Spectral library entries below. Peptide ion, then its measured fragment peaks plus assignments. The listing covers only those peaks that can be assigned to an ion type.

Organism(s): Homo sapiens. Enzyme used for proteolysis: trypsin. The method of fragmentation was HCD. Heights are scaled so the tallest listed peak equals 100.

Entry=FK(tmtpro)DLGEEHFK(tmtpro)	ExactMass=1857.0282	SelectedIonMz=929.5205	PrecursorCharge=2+
MZ	Relative intensity	label
285.135	13	internal-HF
305.214	59	whole tag
451.320	75	y1+
563.349	14	b2-NH3+
580.376	32	b2+
598.388	100	y2+
695.404	83	b3+
735.447	98	y3+
808.487	23	b4+
846.478	13	y4-H2O+
864.490	38	y4+
865.504	18	b5+
966.555	21	a6+
993.531	16	y5+
994.550	53	b6+
1050.554	42	y6+
1095.600	13	a7+
1123.593	95	b7+
1163.638	41	y7+
1232.658	36	a8+
1260.656	49	b8+
1278.662	20	y8+
How sure: high, 99%